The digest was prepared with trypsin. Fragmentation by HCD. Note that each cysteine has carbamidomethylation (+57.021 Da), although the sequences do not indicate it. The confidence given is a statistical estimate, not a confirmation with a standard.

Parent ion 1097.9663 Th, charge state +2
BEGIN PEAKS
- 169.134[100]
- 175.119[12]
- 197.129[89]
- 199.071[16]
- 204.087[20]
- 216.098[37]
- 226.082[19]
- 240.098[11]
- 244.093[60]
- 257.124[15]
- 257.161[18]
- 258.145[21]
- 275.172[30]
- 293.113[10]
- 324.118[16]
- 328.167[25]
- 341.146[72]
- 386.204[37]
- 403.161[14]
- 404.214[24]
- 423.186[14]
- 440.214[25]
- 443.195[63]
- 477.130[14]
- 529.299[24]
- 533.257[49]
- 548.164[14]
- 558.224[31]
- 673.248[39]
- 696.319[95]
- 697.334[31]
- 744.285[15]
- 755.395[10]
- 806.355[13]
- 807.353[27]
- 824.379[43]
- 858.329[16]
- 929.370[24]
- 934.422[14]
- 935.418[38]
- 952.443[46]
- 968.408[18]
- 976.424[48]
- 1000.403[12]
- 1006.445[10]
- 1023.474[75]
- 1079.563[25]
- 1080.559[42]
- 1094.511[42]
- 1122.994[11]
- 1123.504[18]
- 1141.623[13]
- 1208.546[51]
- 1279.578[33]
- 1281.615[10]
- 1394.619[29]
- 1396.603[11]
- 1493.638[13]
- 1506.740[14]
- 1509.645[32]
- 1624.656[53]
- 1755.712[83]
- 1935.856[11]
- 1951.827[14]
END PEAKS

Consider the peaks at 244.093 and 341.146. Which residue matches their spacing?
The residue mass of proline (P) is 97.053, which matches the gap of 97.053.

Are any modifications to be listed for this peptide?
None to report.

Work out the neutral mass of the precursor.
2193.918 Da. Working: subtract the proton mass 1.00728 from the m/z, then multiply by 2.

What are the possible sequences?
NEPVMDDDANAAQQYEEQK - 99%

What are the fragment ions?
275.172: y2 +QK, 404.214: y3 +E, 533.257: y4 +E, 696.319: y5 +Y, 824.379: y6 +Q, 952.443: y7 +Q, 1023.474: y8 +A, 1094.511: y9 +A, 1208.546: y10 +N, 1394.619: y12 +DA, 1509.645: y13 +D, 1755.712: y15 +MD, 1951.827: y17 +PV, 976.424: y17(2+), 244.093: b2 +NE, 341.146: b3 +P, 440.214: b4 +V, 257.161: y2-H2O, 258.145: y2-NH3, 386.204: y3-H2O, 807.353: y6-NH3, 934.422: y7-H2O, 935.418: y7-NH3, 1006.445: y8-NH3, 226.082: b2-H2O, 324.118: b3-NH3, 423.186: b4-NH3, 216.098: a2, 169.134: internal PV-CO, 197.129: internal PV, 257.124: internal QQ, 293.113: internal YE, 328.167: internal PVM, 443.195: internal PVMD, 477.130: internal MDDD, 558.224: internal PVMDD, 673.248: internal PVMDDD